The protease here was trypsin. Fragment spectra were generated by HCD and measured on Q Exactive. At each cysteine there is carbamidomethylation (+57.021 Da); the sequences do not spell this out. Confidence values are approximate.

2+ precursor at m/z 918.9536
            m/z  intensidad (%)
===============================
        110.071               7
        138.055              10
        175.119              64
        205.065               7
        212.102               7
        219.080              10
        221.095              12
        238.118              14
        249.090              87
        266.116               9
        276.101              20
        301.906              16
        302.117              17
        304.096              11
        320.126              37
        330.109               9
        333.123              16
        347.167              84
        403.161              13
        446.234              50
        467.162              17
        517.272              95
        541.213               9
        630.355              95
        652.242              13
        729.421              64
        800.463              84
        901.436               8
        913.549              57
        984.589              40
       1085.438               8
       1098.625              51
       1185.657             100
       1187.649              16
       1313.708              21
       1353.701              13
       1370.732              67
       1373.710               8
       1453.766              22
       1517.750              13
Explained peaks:
ion	m/z
y12	1185.657
y5	517.272
y6	630.355
b2	249.090
y3	347.167
y8	800.463
y14	1370.732
y1	175.119
y7	729.421
y9	913.549
y11	1098.625
y4	446.234
y10	984.589
b3	320.126
y15-CH4SO	1453.766
y13	1313.708
int(AM[Oxidation]G)	276.101
b3-H2O	302.117
b4	467.162
int(M[Oxidation]GQ)	333.123
y14-NH3	1353.701
b6	652.242
b4-CH4SO	403.161
a2	221.095
int(AM[Oxidation])	219.080
int(M[Oxidation]G)	205.065
What it could be:
1) M[Oxidation]TAM[Oxidation]GQSNALAVLAVGDR, 99%
Modifications: oxidation on M1 and oxidation on M4
Calculated mass: 1835.8870 Da
Mass error: +3.1 ppm
Explained intensity: 89%
Neutral mass: 1835.893 Da